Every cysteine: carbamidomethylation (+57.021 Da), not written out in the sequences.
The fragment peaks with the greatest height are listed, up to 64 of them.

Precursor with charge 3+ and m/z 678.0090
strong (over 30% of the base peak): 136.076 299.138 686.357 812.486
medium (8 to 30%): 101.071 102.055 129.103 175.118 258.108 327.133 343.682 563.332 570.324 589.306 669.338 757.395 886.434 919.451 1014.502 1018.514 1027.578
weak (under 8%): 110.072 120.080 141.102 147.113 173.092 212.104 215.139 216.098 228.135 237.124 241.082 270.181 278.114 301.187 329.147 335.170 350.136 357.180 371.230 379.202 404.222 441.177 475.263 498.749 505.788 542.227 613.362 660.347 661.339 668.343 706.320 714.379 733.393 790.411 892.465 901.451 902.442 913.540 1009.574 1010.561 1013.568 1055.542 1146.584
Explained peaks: 175.118 = y1; 404.222 = y4; 475.263 = y5; 589.306 = y6; 686.357 = y7; 343.682 = y7(2+); 757.395 = y8; 379.202 = y8(2+); 886.434 = y9; 1014.502 = y10; 270.181 = b3; 371.230 = b4; 570.324 = b6; 790.411 = b8; 919.451 = b9; 1018.514 = b10; 1146.584 = b11; 668.343 = y7-H2O; 669.338 = y7-NH3; 335.170 = y7-NH3(2+); 498.749 = y10-H2O(2+); 901.451 = b9-H2O; 129.103 = a2; 173.092 = TA internal; 212.104 = PN internal; 215.139 = LT internal; 228.135 = VQ internal; 258.108 = QE internal; 329.147 = QEA internal; 350.136 = GYE internal; 357.180 = EVQ internal; 101.071 = immonium Q; 102.055 = immonium E; 136.076 = immonium Y
Candidate peptides:
#1 VGLTAQGYEVQEAPNASAAR - 99%
Mods: none | Elemental formula: C86H138N26O31 | Theoretical neutral mass: 2031.0021 Da | Mass error: +1.5 ppm | Share of listed intensity explained: 65% | Backbone bonds with an ion: 13 of 19 | Neutral mass: 2031.005 Da | Stretches of unproven order: V1-L3, A5-Q6, G7-Y8, S17-A19
Apparently also in the isolation window: YYNTPSTLIGPK, charge 2, m/z 677.35; its peaks: 147.113 = y1; 301.187 = y3; 327.133 = b2; 441.177 = b3; 542.227 = b4; 812.486 = y8; 913.540 = y9; 1027.578 = y10

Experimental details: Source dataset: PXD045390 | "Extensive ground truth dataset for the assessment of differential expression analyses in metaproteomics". Proteins were subjected to digestion with trypsin. Mass spectrometer Orbitrap Exploris 480, fragmentation HCD.